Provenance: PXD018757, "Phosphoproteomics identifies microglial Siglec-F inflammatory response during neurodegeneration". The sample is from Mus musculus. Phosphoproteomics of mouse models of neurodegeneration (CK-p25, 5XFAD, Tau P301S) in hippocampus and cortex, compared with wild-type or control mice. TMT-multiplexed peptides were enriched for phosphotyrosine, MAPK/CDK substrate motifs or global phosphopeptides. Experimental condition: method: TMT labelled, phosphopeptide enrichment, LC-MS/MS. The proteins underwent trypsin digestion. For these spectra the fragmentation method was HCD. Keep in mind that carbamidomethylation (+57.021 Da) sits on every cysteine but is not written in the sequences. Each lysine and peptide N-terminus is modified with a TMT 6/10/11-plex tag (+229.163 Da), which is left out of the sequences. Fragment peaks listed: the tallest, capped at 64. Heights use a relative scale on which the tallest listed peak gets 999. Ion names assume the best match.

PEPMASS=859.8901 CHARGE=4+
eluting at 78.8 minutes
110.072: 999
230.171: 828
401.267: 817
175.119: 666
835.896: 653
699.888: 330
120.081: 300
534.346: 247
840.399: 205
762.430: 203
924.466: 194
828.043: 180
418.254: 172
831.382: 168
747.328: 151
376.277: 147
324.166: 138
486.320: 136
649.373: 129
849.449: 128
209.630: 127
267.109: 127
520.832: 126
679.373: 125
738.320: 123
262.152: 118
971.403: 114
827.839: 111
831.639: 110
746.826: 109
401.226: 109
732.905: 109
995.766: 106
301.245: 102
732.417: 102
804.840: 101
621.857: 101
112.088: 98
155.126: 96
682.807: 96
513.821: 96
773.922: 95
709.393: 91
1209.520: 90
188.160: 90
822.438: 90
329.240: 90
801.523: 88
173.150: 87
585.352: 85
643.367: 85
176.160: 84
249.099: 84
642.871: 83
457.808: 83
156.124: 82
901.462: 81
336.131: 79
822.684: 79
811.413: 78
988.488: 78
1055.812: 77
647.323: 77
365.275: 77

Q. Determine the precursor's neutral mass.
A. It is 3435.531 Da, since (m/z − 1.00728) × 4 gives that value.

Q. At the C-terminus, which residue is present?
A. Residue: arginine (R).

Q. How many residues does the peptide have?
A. 25 residues in total.

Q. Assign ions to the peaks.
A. y1 +R = 175.119, y3 +SR = 418.254, y3²⁺ = 209.630, y5 +ND = 647.323, y5²⁺ = 324.166, y12²⁺ = 746.826, b1 +V = 329.240, b3 +KD = 801.523, b3²⁺ = 401.267, b4²⁺ +I = 457.808, b5²⁺ +G = 486.320, y3-NH3 = 401.226, y10-NH3 = 1209.520, y12-NH3²⁺ = 738.320, b6-H3PO4²⁺ = 520.832, b7-H3PO4²⁺ = 585.352, b9-H3PO4²⁺ = 699.888, b14-H3PO4²⁺ = 988.488, a1 = 301.245, int EH-H2O = 249.099, int EH = 267.109, immonium H = 110.072, immonium R-NH3 = 112.088, immonium F = 120.081, whole tag = 230.171, y12²⁺ 13C = 747.328

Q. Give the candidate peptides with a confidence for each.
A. VKDIGS(+79.97)ENDFADDEHSTFEDNDSRR, probability 99%